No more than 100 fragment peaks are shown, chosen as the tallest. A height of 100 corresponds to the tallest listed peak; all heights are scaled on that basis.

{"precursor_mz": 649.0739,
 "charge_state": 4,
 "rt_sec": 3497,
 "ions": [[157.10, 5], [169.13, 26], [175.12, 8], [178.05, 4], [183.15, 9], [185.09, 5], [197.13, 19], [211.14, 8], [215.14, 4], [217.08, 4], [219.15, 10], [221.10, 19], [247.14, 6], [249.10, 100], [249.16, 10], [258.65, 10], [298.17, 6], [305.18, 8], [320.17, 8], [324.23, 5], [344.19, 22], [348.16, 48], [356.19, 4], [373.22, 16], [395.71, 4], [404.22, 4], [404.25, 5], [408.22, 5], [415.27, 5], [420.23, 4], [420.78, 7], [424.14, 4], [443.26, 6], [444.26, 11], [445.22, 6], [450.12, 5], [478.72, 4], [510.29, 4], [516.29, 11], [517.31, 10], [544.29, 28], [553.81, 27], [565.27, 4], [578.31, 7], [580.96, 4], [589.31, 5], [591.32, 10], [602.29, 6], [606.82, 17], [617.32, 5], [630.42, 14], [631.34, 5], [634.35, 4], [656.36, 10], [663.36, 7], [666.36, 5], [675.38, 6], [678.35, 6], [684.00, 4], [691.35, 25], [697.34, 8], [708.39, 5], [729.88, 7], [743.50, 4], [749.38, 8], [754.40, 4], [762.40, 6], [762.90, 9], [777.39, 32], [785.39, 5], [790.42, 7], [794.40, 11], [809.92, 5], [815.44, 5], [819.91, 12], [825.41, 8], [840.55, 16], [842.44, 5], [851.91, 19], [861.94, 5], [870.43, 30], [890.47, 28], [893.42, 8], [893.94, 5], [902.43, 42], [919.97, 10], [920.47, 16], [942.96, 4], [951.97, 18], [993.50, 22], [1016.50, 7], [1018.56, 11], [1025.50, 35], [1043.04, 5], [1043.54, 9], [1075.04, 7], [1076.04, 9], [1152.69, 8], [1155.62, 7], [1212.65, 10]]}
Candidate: [-17.0265]-QHVPVFVTDEM[+15.9949]VGHKLGEFAPTR - firm, 99%
Elemental formula: C117H177N31O34S; Calculated mass: 2592.2795 Da; Precursor mass error: -5.0 ppm; Bond coverage: 19 of 22; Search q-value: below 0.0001; Observed mass: 2592.266 Da
Labelled peaks:
- 157.10: internal VG
- 169.13: internal VP-CO
- 175.12: y1
- 197.13: internal VP
- 217.08: internal TD
- 219.15: internal VF-CO
- 221.10: a2
- 247.14: internal VF
- 249.10: b2
- 320.17: a3
- 344.19: internal PVF
- 348.16: b3
- 356.19: y3-NH3
- 373.22: y3
- 395.71: b7(2+)
- 443.26: internal VPVF
- 444.26: y4
- 445.22: b4
- 516.29: a5
- 544.29: b5
- 578.31: y10(2+)
- 591.32: y5
- 606.82: y11(2+)
- 656.36: y12(2+)
- 663.36: a6
- 684.00: y18(3+)
- 691.35: b6
- 729.88: y13(2+)
- 749.38: y20(3+)
- 762.40: y14-CH4SO(2+)
- 762.90: y14-CH4SO(2+) M+1
- 777.39: y7
- 785.39: y14-H2O(2+)
- 790.42: b7
- 794.40: y14(2+)
- 819.91: y15-CH4SO(2+)
- 851.91: y15(2+)
- 870.43: y16-CH4SO(2+)
- 890.47: y8
- 893.42: y16-H2O(2+)
- 902.43: y16(2+)
- 919.97: y17-CH4SO(2+)
- 920.47: y17-CH4SO(2+) M+1
- 942.96: y17-H2O(2+)
- 951.97: y17(2+)
- 993.50: y18-CH4SO(2+)
- 1016.50: y18-H2O(2+)
- 1018.56: y9
- 1025.50: y18(2+)
- 1043.04: y19-CH4SO(2+)
- 1043.54: y19-CH4SO(2+) M+1
- 1075.04: y19(2+)
- 1155.62: y10
- 1212.65: y11

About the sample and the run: Protease used: trypsin. How were the spectra acquired? On Orbitrap Fusion Lumos, using HCD.